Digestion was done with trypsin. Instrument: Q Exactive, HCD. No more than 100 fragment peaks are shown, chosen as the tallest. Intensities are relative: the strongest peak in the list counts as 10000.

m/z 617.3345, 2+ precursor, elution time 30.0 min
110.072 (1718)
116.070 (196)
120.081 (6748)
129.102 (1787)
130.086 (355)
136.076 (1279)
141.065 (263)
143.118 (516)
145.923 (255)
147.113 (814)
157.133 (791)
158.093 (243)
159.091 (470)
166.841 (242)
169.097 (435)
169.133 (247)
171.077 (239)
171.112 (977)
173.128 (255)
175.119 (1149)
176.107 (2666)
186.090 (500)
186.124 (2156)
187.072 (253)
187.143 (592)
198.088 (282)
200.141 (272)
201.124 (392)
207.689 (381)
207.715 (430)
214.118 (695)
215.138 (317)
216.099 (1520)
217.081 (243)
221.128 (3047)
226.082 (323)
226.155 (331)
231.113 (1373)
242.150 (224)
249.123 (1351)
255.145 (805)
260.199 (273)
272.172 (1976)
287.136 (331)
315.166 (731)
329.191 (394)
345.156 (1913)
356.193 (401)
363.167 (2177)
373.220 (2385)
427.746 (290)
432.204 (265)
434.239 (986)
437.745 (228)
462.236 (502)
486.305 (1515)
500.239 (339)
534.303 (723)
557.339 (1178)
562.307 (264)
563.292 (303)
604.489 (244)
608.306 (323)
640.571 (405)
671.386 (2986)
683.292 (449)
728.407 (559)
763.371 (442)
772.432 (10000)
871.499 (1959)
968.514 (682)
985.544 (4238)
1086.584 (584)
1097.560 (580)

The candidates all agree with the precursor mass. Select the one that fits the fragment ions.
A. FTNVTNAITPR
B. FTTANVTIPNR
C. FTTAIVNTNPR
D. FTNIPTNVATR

FTNVTNAITPR, labeled A.

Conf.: very strong
Annotated peaks: 772.43 = y_7, 120.08 = imm F, 985.54 = y_9, 221.13 = a_2, 671.39 = y_6, 373.22 = y_3, 363.17 = b_3, 186.12 = internal NV-CO, 272.17 = y_2, 871.50 = y_8, 345.16 = b_3-H2O, 216.10 = internal TN, 486.31 = y_4, 231.11 = b_2-H2O, 249.12 = b_2, 557.34 = y_5, 175.12 = y_1, 434.24 = a_4, 255.15 = y_2-NH3, 315.17 = internal TNV, 214.12 = internal NV, 968.51 = y_9-NH3, 187.14 = internal IT-CO, 1086.58 = y_10, 462.24 = b_4, 356.19 = y_3-NH3, 201.12 = internal VT, 287.14 = internal TNA, 215.14 = internal IT, 427.75 = y_8-NH3++, 198.09 = internal TN-H2O, 173.13 = internal VT-CO, 158.09 = y_1-NH3